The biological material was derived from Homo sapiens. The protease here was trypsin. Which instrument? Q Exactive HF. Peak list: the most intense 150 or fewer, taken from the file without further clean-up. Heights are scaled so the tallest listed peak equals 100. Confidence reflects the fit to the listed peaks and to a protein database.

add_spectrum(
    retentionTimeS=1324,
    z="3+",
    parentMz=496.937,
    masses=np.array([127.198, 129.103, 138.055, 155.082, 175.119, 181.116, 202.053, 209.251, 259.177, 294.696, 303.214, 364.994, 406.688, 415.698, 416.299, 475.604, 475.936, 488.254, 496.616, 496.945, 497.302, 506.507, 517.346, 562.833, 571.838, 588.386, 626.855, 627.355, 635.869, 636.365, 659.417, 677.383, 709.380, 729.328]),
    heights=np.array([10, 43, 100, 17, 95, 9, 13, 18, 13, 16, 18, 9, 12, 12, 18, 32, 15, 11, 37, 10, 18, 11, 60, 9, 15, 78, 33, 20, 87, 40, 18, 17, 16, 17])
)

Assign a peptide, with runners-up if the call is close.
AM[Oxidation]QRPETAATLKR
ID confidence: secure
Other candidates: nothing close

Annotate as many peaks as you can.
175.119 is y1, 303.214 is y2, 416.299 is y3, 517.346 is y4, 259.177 is y4++, 588.386 is y5, 294.696 is y5++, 659.417 is y6, 571.838 is y10++, 635.869 is y11++, 709.380 is y12++, 729.328 is b6, 415.698 is b7++, 562.833 is y10-H2O++, 626.855 is y11-H2O++, 677.383 is y12-CH4SO++, 155.082 is b2-CH4SO, 406.688 is b7-H2O++, 475.604 is precursor-CH4SO+++, 475.936 is precursor-CH4SO+++ M+1, 627.355 is y11-H2O++ M+1, 636.365 is y11++ M+1

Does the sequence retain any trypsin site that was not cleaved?
Yes, 1; the enzyme did not cut after K12.

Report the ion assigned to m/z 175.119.
mz=175.119; ion=y1; description=the last residue (R), charge 1+

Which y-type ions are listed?
y1, y2, y3, y4, y5, y6, y10, y11 and y12.

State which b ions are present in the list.
b6 and b7.